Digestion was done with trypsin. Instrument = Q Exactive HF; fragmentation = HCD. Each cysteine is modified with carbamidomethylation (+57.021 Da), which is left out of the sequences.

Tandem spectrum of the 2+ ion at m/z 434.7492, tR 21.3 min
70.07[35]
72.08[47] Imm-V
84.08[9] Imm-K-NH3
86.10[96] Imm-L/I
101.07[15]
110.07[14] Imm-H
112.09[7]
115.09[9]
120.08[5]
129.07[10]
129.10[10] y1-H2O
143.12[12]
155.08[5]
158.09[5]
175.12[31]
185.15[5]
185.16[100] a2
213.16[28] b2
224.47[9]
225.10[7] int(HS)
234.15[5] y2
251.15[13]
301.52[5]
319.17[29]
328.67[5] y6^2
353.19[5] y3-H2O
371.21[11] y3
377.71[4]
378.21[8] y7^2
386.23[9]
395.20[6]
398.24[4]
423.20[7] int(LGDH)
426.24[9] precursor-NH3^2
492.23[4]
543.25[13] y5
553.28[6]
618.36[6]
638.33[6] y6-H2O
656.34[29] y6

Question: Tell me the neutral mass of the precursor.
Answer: 867.484 Da, from (m/z − 1.00728) × 2.

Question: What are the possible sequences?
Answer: LVLGDHSK
Match confidence: firm, 99%

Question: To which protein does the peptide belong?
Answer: Glucose-1-phosphate thymidylyltransferase (OGH68_11775, A0ABY6I525), residues 343 to 350.

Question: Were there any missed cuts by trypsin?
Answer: Missed cleavages: none.

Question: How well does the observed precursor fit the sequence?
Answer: Since the calculated m/z is 434.7480, the error works out to +2.8 ppm.